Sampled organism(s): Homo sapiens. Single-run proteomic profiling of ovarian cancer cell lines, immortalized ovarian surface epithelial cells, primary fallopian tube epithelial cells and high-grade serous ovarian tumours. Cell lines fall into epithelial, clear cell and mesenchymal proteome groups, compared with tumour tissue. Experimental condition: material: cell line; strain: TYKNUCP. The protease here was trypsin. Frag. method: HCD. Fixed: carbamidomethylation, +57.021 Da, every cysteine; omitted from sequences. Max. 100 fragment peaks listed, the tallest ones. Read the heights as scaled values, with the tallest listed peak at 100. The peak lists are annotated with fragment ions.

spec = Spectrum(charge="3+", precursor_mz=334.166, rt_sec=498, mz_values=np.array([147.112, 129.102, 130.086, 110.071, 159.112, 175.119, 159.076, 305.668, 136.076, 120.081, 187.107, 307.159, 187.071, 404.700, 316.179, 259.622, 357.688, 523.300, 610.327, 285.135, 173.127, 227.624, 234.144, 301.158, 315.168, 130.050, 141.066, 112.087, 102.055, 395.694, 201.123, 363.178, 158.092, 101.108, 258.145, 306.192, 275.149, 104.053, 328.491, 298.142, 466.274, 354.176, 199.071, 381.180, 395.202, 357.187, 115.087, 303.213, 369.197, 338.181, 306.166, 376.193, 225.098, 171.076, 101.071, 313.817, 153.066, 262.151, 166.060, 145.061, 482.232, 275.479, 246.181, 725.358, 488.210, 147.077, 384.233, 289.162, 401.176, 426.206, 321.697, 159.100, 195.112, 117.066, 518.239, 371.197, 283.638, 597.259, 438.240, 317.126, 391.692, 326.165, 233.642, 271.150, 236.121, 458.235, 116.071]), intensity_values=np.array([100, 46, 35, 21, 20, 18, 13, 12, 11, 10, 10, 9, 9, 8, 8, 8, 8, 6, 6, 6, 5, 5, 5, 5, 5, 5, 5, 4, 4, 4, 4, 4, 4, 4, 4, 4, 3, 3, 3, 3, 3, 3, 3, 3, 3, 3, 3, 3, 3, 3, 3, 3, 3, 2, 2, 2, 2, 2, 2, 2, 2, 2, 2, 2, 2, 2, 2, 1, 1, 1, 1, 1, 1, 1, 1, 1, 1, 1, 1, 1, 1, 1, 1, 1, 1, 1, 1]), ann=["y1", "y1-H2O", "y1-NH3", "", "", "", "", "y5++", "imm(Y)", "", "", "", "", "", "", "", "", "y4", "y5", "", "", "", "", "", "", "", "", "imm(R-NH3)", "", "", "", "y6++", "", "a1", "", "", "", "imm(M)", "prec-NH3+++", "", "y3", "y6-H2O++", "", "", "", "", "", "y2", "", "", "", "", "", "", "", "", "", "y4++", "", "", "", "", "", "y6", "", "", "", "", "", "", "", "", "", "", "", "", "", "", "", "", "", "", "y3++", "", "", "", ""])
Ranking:
  KM(+15.99)DSGYRK, probability 99%
Formula: C41H69N13O14S
Monoisotopic mass: 999.4808 Da
Bond coverage: 6 of 7
From protein: Structural maintenance of chromosomes protein 2 (SMC2, O95347)
Position in protein: 439-446
Measured neutral mass: 999.476 Da
Order taken from the database: K1-M2